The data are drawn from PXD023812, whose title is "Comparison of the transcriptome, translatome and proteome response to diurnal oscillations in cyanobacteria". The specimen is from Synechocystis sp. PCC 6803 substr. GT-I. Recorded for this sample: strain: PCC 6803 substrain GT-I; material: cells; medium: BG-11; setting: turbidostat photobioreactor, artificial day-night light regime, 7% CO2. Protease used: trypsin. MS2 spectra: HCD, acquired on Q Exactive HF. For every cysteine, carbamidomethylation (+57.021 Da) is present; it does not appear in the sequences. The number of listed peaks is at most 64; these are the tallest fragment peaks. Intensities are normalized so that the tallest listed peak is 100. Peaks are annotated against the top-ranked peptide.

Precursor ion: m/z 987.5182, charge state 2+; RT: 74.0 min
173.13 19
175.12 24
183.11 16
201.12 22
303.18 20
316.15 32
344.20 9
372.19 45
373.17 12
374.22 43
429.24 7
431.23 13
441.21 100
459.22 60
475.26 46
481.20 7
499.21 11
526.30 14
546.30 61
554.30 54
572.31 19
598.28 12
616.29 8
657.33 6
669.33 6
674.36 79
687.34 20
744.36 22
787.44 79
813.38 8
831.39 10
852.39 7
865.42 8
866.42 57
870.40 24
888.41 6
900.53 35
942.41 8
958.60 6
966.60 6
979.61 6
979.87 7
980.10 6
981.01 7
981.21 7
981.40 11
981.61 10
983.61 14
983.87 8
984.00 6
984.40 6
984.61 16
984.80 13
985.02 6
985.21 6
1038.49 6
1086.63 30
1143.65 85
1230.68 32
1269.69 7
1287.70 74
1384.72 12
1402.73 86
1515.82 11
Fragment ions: y1 +R = 175.12, y2 +Q = 303.18, y3 +A = 374.22, y4 +T = 475.26, y5 +A = 546.30, y6 +Q = 674.36, y7 +L = 787.44, y8 +L = 900.53, y10 +VS = 1086.63, y11 +G = 1143.65, y12 +S = 1230.68, y13 +G = 1287.70, y14 +D = 1402.73, y15 +L = 1515.82, b3 +[-17.0265]-QFL = 372.19, b4 +S = 459.22, b5 +L = 572.31, b6 +D = 687.34, b7 +G = 744.36, b8 +S = 831.39, b9 +G = 888.41, y6-NH3 = 657.33, y13-H2O = 1269.69, y14-H2O = 1384.72, b4-H2O = 441.21, b5-H2O = 554.30, b6-H2O = 669.33, b8-H2O = 813.38, b9-H2O = 870.40, a3 = 344.20, a4 = 431.23, int(LS-CO) = 173.13, int(LS-H2O) = 183.11, int(LS) = 201.12, int(SLD) = 316.15, int(SLDG) = 373.17, int(LSLD) = 429.24
Matches:
  [-17.0265]-QFLSLDGSGVSLLQATAQR [confident]
Modified residues: cyclisation to pyroglutamate on the N-terminus
Molecular formula: C86H140N24O29
Calculated mass: 1973.0218 Da
Mass error: +0.0 ppm
Explained intensity: 82%
Cleavages seen: 15 of 18
Source protein: mannose-1-phosphate guanylyltransferase (rfbM, P74172)
Taxon: Synechocystis sp.
Order not fixed by the main ion series: Q1-L3, V10-S11